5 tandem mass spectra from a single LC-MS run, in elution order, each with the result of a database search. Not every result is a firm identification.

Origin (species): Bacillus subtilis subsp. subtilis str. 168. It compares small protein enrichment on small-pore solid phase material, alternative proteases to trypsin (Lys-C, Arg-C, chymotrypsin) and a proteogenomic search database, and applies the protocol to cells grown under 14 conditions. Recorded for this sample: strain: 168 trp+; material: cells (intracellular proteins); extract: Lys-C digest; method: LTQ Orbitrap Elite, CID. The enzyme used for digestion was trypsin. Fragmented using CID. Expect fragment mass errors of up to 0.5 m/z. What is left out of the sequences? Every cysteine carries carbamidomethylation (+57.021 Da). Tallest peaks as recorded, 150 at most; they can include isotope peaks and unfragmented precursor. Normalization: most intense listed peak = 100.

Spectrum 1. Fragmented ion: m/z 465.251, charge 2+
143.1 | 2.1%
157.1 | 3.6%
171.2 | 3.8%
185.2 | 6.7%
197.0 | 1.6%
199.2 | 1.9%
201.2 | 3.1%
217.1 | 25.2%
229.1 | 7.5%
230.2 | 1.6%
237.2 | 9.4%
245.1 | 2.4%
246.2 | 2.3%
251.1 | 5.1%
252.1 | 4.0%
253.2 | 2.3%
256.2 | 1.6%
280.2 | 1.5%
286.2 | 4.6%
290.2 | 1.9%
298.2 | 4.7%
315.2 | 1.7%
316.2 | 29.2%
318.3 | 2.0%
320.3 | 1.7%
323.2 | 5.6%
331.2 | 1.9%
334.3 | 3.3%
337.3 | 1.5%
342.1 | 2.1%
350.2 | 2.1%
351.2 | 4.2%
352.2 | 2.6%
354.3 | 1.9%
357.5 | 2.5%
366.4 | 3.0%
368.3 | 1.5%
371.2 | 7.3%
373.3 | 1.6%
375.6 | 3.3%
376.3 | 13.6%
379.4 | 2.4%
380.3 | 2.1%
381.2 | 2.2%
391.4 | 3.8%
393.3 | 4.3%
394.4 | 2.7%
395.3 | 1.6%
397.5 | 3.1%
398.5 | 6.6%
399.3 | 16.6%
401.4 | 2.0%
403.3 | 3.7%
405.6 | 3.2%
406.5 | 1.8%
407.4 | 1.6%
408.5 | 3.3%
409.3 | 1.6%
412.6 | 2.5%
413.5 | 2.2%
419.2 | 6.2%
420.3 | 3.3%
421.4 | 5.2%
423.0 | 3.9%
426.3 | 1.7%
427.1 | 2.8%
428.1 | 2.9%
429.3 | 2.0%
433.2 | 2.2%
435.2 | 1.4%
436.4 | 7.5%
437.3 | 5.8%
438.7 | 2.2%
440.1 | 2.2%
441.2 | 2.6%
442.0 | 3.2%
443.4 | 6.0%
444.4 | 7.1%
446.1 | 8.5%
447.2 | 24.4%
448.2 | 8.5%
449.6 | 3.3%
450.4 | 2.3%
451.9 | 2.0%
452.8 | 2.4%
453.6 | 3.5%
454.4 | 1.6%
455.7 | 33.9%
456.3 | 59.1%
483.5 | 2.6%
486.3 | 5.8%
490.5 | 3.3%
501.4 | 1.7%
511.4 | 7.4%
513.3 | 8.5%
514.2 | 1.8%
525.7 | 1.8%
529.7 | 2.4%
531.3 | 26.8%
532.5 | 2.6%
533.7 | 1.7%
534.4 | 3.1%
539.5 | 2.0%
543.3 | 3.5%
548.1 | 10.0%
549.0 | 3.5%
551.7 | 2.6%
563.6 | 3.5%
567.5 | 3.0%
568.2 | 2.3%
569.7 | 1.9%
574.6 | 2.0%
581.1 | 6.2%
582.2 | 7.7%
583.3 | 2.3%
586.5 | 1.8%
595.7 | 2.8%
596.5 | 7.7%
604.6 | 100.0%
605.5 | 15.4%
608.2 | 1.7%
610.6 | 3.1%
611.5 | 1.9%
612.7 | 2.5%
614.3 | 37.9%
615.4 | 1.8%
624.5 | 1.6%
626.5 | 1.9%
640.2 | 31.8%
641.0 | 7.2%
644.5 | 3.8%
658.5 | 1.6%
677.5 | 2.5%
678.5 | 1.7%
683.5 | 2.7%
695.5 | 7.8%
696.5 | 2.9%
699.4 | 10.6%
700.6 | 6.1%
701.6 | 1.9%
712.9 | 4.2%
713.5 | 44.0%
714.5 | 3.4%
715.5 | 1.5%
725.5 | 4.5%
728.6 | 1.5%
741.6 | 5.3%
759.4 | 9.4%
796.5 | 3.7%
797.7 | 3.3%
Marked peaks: 217.1: y2, 316.2: y3, 531.3: y5, 759.4: y7, 171.2: b2, 286.2: b3, 399.3: b4, 486.3: b5, 614.3: b6, 713.5: b7, 513.3: y5-H2O, 456.3: precursor-H2O^2, 514.2: y5-H2O iso1, 615.4: b6 iso1, 714.5: b7 iso1
Peptide candidates: {"GIDLSQVPT": "confident, 99%"}
Calculated mass: 928.4866 Da | Organism: Bacillus subtilis

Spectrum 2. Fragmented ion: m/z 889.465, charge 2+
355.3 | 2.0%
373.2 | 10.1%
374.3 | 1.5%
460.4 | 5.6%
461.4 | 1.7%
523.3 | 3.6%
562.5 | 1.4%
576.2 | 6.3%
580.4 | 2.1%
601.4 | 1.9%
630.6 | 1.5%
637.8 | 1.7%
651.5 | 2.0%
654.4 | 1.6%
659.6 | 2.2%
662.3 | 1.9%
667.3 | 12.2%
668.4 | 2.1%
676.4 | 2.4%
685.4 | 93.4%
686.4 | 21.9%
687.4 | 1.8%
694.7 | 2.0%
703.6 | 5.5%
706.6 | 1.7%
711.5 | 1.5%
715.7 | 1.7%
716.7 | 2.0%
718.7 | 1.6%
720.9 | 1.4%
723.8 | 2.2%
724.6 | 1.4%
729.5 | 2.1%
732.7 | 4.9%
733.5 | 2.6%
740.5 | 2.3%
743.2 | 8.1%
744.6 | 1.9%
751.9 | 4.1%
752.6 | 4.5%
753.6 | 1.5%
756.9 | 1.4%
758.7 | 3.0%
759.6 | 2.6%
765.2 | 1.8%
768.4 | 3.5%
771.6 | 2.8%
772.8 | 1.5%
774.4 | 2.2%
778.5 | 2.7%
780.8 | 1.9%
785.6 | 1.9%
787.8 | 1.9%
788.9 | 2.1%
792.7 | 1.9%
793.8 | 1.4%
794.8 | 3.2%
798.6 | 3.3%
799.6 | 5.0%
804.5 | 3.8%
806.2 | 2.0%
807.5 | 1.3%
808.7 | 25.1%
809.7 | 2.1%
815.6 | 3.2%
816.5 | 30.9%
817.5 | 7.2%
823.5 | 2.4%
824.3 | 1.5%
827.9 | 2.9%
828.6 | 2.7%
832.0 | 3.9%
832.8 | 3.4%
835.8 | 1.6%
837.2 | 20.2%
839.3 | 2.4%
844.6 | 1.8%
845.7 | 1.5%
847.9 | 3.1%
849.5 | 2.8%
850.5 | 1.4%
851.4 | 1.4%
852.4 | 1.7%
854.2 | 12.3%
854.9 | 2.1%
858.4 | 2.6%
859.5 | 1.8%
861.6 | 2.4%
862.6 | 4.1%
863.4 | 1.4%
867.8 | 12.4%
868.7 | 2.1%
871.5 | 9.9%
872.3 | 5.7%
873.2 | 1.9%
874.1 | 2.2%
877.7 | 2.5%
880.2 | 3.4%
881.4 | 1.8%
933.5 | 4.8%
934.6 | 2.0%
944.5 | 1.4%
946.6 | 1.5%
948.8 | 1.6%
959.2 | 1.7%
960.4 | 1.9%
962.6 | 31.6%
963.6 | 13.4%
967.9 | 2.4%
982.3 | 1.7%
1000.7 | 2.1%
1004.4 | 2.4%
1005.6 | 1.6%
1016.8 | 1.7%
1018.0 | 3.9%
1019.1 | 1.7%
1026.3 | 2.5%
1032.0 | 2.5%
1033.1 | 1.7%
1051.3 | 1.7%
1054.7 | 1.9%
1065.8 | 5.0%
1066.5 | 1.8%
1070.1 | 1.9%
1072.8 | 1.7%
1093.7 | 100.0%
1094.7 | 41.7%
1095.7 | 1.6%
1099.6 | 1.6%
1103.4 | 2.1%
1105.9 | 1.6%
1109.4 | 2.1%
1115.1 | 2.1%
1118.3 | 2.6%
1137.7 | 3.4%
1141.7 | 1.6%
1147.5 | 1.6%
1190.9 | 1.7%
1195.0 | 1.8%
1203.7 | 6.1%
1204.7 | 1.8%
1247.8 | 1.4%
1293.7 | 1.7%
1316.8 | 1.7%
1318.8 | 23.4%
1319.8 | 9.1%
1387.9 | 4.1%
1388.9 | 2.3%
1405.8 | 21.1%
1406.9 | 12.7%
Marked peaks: 373.2: y4, 460.4: y5, 685.4: y8, 816.5: y9, 1000.7: y11, 1137.7: y12, 1406.9: y15, 768.4: y16^2, 778.5: b7, 849.5: b8, 962.6: b9, 1093.7: b10, 1318.8: b13, 1405.8: b14, 808.7: b16^2, 837.2: b17^2, 743.2: b15-H2O^2, 374.3: y4 iso1, 461.4: y5 iso1, 686.4: y8 iso1, 817.5: y9 iso1, 850.5: b8 iso1, 963.6: b9 iso1, 1094.7: b10 iso1, 1319.8: b13 iso1
Peptide candidates: {"LEELGVHAIMPGASPIGS": "confident, 99%"}
Calculated mass: 1776.9080 Da | Organism: Bacillus subtilis

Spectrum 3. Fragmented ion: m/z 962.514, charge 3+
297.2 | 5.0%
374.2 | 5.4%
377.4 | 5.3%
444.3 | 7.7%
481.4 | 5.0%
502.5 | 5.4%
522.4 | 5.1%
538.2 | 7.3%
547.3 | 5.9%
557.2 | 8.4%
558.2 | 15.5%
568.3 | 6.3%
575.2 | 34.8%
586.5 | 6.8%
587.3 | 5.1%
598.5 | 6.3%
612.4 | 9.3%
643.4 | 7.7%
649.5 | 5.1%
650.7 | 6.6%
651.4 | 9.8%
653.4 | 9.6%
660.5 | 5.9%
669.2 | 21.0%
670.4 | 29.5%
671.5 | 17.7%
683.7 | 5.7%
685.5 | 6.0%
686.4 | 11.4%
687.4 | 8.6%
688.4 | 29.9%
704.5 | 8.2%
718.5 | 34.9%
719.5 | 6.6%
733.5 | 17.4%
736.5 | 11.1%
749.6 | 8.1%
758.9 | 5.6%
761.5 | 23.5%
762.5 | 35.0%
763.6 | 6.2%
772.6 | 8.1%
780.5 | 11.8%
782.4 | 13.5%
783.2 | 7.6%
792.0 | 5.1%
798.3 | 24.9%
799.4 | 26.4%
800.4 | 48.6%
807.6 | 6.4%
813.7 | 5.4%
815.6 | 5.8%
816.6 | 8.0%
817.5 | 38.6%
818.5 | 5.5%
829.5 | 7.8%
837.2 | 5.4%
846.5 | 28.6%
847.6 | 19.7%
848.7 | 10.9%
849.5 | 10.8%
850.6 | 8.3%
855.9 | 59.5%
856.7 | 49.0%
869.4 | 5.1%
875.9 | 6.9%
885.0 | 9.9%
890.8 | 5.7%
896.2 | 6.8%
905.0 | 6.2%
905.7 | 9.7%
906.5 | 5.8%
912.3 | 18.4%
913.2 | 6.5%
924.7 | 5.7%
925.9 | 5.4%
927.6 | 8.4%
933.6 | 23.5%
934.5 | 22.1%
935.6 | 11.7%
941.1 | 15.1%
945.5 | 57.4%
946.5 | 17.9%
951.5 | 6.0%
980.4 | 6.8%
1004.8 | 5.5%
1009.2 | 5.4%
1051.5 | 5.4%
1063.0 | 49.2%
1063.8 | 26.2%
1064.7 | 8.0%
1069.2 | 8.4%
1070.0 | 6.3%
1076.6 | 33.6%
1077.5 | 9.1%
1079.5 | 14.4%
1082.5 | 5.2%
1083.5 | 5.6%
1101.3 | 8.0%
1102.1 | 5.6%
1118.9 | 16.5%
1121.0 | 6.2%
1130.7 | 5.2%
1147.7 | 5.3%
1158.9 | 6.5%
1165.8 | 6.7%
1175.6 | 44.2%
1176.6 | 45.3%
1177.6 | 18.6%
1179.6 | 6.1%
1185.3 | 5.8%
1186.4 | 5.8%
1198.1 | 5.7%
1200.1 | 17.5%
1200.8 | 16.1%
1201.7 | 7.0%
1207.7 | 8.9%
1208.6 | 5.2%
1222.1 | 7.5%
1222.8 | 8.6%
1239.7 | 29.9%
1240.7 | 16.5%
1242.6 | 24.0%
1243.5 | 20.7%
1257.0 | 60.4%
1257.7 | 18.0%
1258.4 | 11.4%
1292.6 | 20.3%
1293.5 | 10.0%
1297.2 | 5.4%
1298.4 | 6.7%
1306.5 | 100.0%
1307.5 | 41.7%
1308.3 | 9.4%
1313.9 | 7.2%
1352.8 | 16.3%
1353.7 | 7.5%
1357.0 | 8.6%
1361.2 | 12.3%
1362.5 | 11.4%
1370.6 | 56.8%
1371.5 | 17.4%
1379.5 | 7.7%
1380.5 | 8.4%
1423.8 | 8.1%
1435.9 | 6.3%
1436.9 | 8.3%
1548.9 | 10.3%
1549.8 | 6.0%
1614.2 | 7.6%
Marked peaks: 374.2: y3, 749.6: y6, 905.7: y7, 758.9: y13^2, 807.6: y14^2, 855.9: y15^2, 1063.0: y19^2, 1185.3: y21^2, 761.5: b6, 933.6: b8, 1175.6: b10, 685.5: b12^2, 885.0: b16^2, 1069.2: b19^2, 1118.9: b20^2, 1200.1: b21^2, 1257.0: b22^2, 1306.5: b23^2, 1370.6: b24^2, 800.4: b21^3 or b7-H2O, 906.5: y7 iso1
Peptide candidates: {"VFNREDGDELPPGVNQ(deam)LVRVYIVQK": "tentative, 60%", "VFNREDGDELPPGVN(deam)QLVRVYIVQK": "doubtful, 35%"}
Organism: Bacillus subtilis

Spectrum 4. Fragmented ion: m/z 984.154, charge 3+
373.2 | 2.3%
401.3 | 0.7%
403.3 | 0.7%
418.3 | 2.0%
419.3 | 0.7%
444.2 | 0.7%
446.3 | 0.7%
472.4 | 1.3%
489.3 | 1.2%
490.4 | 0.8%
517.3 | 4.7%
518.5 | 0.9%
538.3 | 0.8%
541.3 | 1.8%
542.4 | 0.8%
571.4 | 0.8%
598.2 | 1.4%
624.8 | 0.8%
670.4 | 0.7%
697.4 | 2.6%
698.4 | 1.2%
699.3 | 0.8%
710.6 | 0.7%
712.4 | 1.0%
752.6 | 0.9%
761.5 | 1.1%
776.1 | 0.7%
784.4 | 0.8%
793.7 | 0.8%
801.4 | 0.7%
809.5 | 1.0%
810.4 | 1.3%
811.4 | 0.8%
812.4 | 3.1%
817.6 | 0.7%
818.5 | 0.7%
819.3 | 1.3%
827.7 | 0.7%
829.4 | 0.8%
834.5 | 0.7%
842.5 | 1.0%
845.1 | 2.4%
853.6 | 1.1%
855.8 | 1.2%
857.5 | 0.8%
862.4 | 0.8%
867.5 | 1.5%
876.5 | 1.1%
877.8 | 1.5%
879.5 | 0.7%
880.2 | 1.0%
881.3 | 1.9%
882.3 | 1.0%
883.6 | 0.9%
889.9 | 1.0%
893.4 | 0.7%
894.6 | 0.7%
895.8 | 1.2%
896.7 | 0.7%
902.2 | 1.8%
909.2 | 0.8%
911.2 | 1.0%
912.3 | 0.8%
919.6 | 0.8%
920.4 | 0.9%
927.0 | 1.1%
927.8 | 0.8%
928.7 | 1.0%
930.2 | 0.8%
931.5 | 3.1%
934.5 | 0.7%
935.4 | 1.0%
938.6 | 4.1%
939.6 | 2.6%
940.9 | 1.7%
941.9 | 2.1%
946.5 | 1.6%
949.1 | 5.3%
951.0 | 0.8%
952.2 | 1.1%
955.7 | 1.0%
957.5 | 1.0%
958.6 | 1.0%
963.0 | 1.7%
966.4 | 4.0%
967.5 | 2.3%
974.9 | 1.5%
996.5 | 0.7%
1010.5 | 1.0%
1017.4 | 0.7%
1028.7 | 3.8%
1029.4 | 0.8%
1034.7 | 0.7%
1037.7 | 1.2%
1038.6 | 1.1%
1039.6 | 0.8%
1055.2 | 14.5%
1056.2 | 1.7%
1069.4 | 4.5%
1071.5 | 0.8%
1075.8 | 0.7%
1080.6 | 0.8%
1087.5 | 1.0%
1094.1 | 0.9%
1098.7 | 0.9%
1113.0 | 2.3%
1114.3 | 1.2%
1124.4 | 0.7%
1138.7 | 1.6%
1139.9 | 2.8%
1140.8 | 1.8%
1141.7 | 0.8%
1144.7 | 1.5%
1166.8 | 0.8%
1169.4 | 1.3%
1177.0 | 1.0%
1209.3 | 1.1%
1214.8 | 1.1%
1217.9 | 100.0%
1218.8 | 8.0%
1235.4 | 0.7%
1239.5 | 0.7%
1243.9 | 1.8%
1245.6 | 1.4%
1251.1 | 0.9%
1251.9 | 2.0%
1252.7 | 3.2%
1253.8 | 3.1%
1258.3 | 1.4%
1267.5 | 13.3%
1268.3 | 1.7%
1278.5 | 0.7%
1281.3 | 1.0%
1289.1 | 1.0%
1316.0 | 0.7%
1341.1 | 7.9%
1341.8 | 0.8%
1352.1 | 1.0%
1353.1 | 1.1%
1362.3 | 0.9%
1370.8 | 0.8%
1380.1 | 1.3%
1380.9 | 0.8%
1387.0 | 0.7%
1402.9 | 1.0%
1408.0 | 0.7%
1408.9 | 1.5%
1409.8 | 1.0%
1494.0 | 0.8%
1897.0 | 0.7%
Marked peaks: 697.4: y12^2, 949.1: y16^2, 1055.2: y18^2, 1113.0: y19^2, 1217.9: y21^2, 812.4: y21^3, 1267.5: y22^2, 845.1: y22^3, 1341.1: y23^2, 517.3: b6, 518.5: b6 iso1
Peptide candidates: {"AGAAFVPIDPDYPDQRIEYILQ(deam)DSGAK": "tentative, 45%", "AGAAFVPIDPDYPDQ(deam)RIEYILQDSGAK": "doubtful, 20%", "something unlisted": "doubtful, 35%"}

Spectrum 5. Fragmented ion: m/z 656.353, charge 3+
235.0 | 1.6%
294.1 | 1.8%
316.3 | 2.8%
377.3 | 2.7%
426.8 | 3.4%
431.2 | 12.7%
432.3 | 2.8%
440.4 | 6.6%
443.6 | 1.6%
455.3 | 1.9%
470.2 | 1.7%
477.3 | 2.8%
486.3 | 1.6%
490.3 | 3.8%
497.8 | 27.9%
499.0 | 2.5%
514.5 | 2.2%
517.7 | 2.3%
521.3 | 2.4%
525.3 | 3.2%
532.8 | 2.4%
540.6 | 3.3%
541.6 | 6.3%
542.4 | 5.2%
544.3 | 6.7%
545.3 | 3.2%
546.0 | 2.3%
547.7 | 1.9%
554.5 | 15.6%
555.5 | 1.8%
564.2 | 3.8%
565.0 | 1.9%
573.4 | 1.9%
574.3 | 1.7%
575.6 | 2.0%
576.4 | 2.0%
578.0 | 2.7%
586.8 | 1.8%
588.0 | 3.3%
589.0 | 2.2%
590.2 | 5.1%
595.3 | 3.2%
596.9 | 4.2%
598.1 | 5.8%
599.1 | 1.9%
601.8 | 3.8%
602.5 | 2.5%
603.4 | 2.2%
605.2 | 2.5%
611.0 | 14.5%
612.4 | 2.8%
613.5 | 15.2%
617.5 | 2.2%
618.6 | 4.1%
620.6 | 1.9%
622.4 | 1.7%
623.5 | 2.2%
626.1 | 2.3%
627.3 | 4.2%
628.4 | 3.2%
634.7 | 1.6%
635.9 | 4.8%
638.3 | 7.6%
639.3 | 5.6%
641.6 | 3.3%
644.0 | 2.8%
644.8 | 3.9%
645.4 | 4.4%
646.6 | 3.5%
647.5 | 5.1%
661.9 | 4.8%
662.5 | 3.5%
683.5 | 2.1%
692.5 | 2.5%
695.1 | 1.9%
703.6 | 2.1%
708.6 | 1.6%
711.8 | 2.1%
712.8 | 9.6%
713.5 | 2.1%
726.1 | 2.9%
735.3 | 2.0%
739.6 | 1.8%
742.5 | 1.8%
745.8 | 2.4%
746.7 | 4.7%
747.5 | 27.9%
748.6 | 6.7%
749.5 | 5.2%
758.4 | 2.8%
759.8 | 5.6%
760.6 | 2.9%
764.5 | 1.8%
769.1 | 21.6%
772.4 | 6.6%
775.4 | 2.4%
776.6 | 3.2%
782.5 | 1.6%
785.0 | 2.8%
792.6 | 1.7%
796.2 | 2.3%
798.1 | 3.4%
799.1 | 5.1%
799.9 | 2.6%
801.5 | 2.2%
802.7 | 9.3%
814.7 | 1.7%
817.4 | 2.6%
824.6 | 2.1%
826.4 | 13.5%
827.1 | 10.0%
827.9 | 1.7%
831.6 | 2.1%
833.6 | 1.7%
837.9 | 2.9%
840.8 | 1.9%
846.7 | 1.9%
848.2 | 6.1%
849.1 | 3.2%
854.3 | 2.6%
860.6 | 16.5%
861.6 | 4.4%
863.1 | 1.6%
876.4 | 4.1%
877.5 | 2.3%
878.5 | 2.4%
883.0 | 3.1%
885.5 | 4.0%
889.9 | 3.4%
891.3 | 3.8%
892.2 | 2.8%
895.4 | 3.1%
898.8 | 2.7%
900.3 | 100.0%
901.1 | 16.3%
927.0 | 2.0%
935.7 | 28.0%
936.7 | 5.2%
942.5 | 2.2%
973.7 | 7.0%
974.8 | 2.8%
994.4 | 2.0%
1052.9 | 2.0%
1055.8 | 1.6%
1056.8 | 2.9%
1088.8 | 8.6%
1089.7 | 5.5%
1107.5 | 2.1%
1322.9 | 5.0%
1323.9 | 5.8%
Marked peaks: 377.3: y3, 490.3: y4, 747.5: y7, 860.6: y8, 973.7: y9, 1088.8: y10, 613.5: y11^2, 712.8: y13^2, 769.1: y14^2, 826.4: y15^2, 900.3: y16^2, 935.7: y17^2, 316.3: b3, 431.2: b4, 544.3: b5, 645.4: b6, 994.4: b9, 497.8: b9^2, 1107.5: b10, 554.5: b10^2, 611.0: b11^2, 432.3: b4 iso1, 545.3: b5 iso1, 748.6: y7 iso1, 974.8: y9 iso1, 1089.7: y10 iso1
Peptide candidates: {"PAFDITPHDLISGIITEK": "confident, 99%"}
Calculated mass: 1966.0411 Da | Organism: Bacillus subtilis